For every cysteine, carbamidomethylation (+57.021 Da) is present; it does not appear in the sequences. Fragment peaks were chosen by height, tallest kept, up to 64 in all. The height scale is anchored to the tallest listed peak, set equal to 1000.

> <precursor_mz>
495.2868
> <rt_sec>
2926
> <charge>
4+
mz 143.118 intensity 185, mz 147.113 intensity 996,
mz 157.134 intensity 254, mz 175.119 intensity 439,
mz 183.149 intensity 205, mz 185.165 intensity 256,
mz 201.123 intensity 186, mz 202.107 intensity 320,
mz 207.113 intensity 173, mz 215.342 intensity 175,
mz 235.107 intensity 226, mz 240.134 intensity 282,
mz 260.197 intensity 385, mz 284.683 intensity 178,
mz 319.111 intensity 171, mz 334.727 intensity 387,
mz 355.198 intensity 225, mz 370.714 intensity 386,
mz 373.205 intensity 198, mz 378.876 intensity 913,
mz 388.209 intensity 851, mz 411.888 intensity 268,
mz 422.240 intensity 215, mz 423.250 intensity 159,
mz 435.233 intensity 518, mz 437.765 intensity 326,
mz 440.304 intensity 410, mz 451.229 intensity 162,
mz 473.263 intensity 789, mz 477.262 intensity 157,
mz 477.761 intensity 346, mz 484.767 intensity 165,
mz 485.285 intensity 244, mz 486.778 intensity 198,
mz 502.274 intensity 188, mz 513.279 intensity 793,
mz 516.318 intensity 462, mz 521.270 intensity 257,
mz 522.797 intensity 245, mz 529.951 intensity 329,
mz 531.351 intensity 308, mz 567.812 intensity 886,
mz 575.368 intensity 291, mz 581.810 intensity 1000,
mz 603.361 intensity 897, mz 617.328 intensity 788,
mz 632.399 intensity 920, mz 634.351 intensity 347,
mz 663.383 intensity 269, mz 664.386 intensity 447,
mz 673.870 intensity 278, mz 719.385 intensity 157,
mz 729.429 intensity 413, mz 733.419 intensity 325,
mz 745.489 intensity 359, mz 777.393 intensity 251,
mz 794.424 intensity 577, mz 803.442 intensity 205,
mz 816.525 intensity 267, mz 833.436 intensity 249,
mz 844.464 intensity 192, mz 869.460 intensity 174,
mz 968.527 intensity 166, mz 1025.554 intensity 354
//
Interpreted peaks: 581.810 is b10++ | 147.113 is y1+ | 632.399 is y6+ | 603.361 is b5+ | 388.209 is b10+++ | 513.279 is b9++ | 617.328 is b11++ | 794.424 is b15-H2O++ | 435.233 is b7++ | 440.304 is b4+ | 370.714 is b6++ | 260.197 is y2+ | 745.489 is y7+ | 1025.554 is b9+ | 531.351 is y5+ | 575.368 is a5+ | 673.870 is b12++ | 411.888 is b11+++ | 816.525 is y8+ | 235.107 is int AY | 373.205 is int LTGT | 502.274 is b14+++ | 869.460 is b7+ | 207.113 is int AY-CO | 968.527 is b8+ | 484.767 is b8++
Rank 1: RLVAYHEVGHALTGTLLK (prob. 99%)
Theoretical neutral mass: 1977.1160 Da
Share of listed intensity explained: 50%
Bonds covered: 13 of 17
Protein's organism: Ectocarpus siliculosus

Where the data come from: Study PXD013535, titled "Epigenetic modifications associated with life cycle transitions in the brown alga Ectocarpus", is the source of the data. Organism: Ectocarpus siliculosus. Sample conditions: strain: Ec32; material: histones from isolated nuclei; extract: acid-extracted histones, SDS-PAGE gel band, protease digest. The peptides result from digestion with trypsin. Which instrument and fragmentation? Q Exactive HF-X and HCD.